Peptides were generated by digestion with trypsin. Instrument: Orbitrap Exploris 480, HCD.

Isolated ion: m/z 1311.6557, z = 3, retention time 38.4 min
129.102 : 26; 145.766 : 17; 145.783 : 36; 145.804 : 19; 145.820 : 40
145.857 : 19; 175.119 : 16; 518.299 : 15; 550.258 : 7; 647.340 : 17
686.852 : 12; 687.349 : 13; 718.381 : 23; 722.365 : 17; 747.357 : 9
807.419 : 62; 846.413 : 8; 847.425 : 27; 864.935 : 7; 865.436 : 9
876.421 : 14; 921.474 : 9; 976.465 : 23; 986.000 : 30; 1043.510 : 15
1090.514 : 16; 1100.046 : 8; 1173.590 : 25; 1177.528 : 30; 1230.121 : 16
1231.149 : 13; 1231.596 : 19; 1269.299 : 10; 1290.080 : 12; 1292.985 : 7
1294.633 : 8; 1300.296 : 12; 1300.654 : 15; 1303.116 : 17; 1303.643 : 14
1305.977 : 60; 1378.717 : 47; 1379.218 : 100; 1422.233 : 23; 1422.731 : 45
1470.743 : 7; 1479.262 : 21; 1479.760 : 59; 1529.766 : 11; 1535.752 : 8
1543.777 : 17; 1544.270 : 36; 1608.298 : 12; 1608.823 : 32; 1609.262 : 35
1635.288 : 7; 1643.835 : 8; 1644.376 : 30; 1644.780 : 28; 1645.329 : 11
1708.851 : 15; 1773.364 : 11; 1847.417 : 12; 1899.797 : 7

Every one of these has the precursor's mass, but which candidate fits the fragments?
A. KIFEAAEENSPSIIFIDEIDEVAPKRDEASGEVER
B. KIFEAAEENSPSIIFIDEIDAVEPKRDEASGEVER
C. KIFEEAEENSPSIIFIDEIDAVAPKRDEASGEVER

KIFEEAEENSPSIIFIDEIDAVAPKRDEASGEVER, choice C. Ion matches (b and y): 7 for A, 6 for B and 26 for C.

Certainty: confident, 99%
Fragment annotation: 1379.218 y25 2+ M+1; 807.419 y15 2+; 1305.977 prec-NH3 3+; 1479.760 y27 2+ M+1; 1378.717 y25 2+; 1422.731 y26 2+ M+1; 1544.270 y28 2+ M+1; 1177.528 b10; 986.000 y18 2+; 847.425 b7; 1173.590 y21 2+; 1422.233 y26 2+; 976.465 b8; 718.381 b6; 1479.262 y27 2+; 1543.777 y28 2+; 647.340 b5; 722.365 y13 2+; 1090.514 b9; 175.119 y1; 1230.121 y22 2+; 1043.510 y19 2+; 518.299 b4; 876.421 y8; 687.349 y12 2+ M+1; 686.852 y12 2+; 1608.298 y29 2+; 865.436 y16 2+ M+1; 921.474 y17 2+; 747.357 y7; 1100.046 y20 2+; 1643.835 y30 2+; 1635.288 y30-NH3 2+; 1470.743 y27-NH3 2+; 864.935 y16 2+